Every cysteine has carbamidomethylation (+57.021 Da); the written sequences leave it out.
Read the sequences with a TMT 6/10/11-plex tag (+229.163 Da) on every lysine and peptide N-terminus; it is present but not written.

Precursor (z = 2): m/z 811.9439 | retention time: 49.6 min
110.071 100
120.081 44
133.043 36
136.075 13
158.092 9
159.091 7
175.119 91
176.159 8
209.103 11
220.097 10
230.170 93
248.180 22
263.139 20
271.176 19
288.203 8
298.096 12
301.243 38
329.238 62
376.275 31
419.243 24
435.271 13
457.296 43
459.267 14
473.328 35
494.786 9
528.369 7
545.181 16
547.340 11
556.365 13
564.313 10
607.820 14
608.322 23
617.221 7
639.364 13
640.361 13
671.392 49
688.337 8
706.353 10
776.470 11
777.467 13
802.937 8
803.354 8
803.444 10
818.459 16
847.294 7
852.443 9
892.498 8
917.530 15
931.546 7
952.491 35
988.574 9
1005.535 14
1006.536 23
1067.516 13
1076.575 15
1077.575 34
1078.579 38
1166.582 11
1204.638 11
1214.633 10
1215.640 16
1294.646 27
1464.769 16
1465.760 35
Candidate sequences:
  VQVDFVASEMLR 99%
Modified residues: only the fixed ones; Matched intensity: 49%; Bond coverage: 10 of 11; From protein: Outer membrane homotrimeric porin (DQK91_00960, A0A6P1ZL49); Residues: 65-76; Organism: Oceanidesulfovibrio marinus; Observed mass: 1621.873 Da
Assignments:
230.17: tag ion
175.12: y1+
329.24: b1+
671.39: b4+
120.08: imm(F)
457.30: b2+
301.24: a1+
952.49: y8+
1294.65: y11+
419.24: y3+
271.18: y2-NH3+
818.46: b5+
917.53: b6+
556.37: b3+
1067.52: y9+
1166.58: y10+
1204.64: b9+
706.35: y6+
803.44: p-H2O++ iso1
158.09: y1-NH3+
988.57: b7+
688.34: y6-H2O+
288.20: y2+
802.94: p-H2O++
528.37: a3+

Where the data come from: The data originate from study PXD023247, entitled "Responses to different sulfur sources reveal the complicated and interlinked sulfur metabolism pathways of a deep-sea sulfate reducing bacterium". Taxon: Oceanidesulfovibrio marinus. Recorded for this sample: run type: fraction series; strain: CS1; material: cells. Digestion was done with trypsin. Fragmentation by HCD; spectra measured on Q Exactive Plus.